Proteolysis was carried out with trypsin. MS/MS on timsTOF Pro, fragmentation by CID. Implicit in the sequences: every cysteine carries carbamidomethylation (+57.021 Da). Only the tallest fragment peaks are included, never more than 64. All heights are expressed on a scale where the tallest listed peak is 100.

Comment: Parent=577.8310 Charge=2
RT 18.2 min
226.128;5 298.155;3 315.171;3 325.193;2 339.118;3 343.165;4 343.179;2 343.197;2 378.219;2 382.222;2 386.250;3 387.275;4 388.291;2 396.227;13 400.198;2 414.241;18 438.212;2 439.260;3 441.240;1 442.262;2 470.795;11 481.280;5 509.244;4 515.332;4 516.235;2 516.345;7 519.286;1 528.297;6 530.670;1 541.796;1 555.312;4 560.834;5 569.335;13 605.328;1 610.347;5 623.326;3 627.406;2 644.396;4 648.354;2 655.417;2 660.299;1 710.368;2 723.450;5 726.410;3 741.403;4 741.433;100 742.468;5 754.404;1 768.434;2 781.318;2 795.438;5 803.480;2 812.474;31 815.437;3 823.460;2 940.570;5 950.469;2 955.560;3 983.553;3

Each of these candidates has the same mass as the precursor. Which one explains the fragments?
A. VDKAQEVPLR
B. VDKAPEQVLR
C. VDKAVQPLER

The answer is B.

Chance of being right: 0.99
Assigned peaks: 387.275 [y3+]; 515.332 [y4+]; 741.433 [y6+]; 812.474 [y7+]; 940.570 [y8+]; 470.795 [y8++]; 528.297 [y9++]; 343.197 [b3+]; 414.241 [b4+]; 795.438 [y7-NH3+]; 519.286 [y9-H2O++]; 325.193 [b3-H2O+]; 396.227 [b4-H2O+]; 315.171 [internal-DKA]